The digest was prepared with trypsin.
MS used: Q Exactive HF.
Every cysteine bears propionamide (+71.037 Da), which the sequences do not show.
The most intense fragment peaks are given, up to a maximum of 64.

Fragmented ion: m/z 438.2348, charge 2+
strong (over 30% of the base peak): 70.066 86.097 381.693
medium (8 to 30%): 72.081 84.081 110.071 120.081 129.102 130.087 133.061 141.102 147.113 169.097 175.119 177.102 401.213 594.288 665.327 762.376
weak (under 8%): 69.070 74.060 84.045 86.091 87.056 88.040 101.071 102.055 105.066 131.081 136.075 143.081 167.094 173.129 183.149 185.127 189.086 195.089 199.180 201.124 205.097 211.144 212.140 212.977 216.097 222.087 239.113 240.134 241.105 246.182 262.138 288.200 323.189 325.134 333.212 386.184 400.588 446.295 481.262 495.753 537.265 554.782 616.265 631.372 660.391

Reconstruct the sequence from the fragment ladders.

Neutral precursor mass: 874.455 Da, from m/z 438.2348 at charge 2+.

Stepping through the y ions from the C-terminus, beginning from water plus a proton (19.018):
y1 147.113: +128.095 = K
y2 262.138: +115.025 = D
y4 537.265: +275.127 = possibly F + Q, or K + M(+15.99)
y5 594.288: +57.023 = G
y6 665.327: +71.039 = A
y7 762.376: +97.049 = P
Step from the final y ion to the whole peptide (MH+): 113.09 = L/I

Partial sequence: LPAG(275.127 Da)DK. L stands for leucine or isoleucine, which have the same mass.

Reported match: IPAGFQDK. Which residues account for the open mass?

275.127: FQ, 275.127 by calculation
Peptide mass: 874.455 Da (calculated).

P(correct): 99%
Fragment matches: 147.11 y1, 262.14 y2, 537.27 y4, 594.29 y5, 665.33 y6, 762.38 y7, 381.69 y7++, 211.14 b2, 129.10 y1-H2O, 130.09 y1-NH3, 183.15 a2, 141.10 int. PA-CO, 169.10 int. PA, 177.10 int. GF-CO, 205.10 int. GF, 70.07 imm P, 84.05 imm Q-NH3, 84.08 imm K-NH3, 86.10 imm L/I, 88.04 imm D, 101.07 imm Q, 120.08 imm F